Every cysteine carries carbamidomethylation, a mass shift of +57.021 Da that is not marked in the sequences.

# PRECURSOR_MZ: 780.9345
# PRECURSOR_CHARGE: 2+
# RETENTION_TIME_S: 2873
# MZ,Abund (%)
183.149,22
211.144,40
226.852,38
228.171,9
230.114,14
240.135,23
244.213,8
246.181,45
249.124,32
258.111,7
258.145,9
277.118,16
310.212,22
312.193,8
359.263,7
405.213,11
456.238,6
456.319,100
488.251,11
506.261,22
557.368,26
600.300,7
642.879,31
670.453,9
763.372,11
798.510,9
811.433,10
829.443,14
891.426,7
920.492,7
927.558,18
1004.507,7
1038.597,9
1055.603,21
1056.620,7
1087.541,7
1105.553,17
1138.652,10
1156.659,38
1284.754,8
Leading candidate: FEKTQEQLTPLVK, 99%
Mods: none | Formula: C71H117N17O22 | Monoisotopic mass: 1559.8559 Da | Intensity explained: 87% | Cleavages seen: 10 of 12 | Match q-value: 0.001 | Observed mass: 1559.854 Da | Peptide ends: one end was not made by the enzyme
Fragment matches: 183.15 int(PL-CO) | 211.14 int(PL) | 228.17 y2-H2O | 230.11 int(TQ) | 240.14 int(EK-H2O) | 246.18 y2 | 249.12 a2 | 258.11 int(QE) | 258.15 int(EK) | 277.12 b2 | 310.21 int(PLV) | 312.19 int(LTP) | 359.26 y3 | 405.21 b3 | 456.32 y4 | 488.25 b4-H2O | 506.26 b4 | 557.37 y5 | 642.88 y11^2+ | 670.45 y6 | 763.37 b6 | 798.51 y7 | 891.43 b7 | 927.56 y8 | 1004.51 b8 | 1038.60 y9-NH3 | 1055.60 y9 | 1087.54 b9-H2O | 1105.55 b9 | 1138.65 y10-H2O | 1156.66 y10 | 1284.75 y11

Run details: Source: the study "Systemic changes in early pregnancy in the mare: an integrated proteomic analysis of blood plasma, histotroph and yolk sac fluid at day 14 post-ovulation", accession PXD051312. The sample was prepared from Equus caballus. Experimental condition: health: non-pregnant; time: day 14 post-ovulation. Digest: trypsin. Peptides were fragmented with HCD.